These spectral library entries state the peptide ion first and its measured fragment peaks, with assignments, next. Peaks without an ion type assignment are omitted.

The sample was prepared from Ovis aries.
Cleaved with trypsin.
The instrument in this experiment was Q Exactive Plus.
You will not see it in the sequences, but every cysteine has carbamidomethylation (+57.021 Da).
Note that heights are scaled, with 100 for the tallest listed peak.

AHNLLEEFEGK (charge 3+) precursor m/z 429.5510
(102.055 17%) = E immonium
(110.072 28%) = H immonium
(120.081 100%) = F immonium
(129.102 49%) = y(1)-H2O
(130.086 8%) = y(1)-NH3
(147.112 16%) = y(1)
(186.123 12%) = y(2)-H2O
(204.134 21%) = y(2)
(209.103 32%) = b(2)
(315.165 10%) = y(3)-H2O
(323.146 27%) = b(3)
(333.176 5%) = y(3)
(408.233 7%) = a(4)
(436.229 24%) = b(4)
(480.244 9%) = y(4)
(720.315 4%) = y(6)-H2O
(738.328 6%) = y(6)
Est. probability: 99%

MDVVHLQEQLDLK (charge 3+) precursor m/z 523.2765
(110.072 100%) = H immonium
(129.102 40%) = y(1)-H2O
(130.086 27%) = y(1)-NH3
(147.113 40%) = y(1)
(219.080 7%) = a(2)
(247.074 12%) = b(2)
(260.197 35%) = y(2)
(336.203 7%) = int VVH
(346.142 7%) = b(3)
(375.224 7%) = y(3)
(451.229 17%) = int DVVH
(488.306 5%) = y(4)
(562.311 13%) = y(9)++
(745.412 7%) = y(6)
(856.440 9%) = y(7)-NH3
(873.468 11%) = y(7)
(986.550 22%) = y(8)
(1123.615 9%) = y(9)
Est. probability: 99%

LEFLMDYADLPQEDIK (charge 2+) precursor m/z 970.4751
(136.076 70%) = Y immonium
(147.113 26%) = y(1)
(215.139 29%) = a(2)
(243.134 89%) = b(2)
(360.157 18%) = int LMD
(390.203 38%) = b(3)
(470.187 53%) = int PQED
(583.274 25%) = int PQEDI
(729.376 100%) = y(6)
(842.468 41%) = y(7)
(957.489 21%) = y(8)
(1028.520 21%) = y(9)
(1191.588 23%) = y(10)
(1306.613 26%) = y(11)
Est. probability: 99%

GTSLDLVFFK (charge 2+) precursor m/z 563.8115
(84.081 14%) = K-NH3 immonium
(86.097 100%) = L/I immonium
(120.081 54%) = F immonium
(129.102 15%) = y(1)-H2O
(130.086 10%) = y(1)-NH3
(131.081 11%) = a(2)
(141.065 8%) = b(2)-H2O
(147.113 15%) = y(1)
(159.076 8%) = b(2)
(228.097 11%) = b(3)-H2O
(294.182 15%) = y(2)
(316.149 9%) = int SLD
(328.187 12%) = int DLV
(441.248 20%) = y(3)
(540.315 6%) = y(4)
(653.401 6%) = y(5)
(768.430 16%) = y(6)
Est. probability: 99%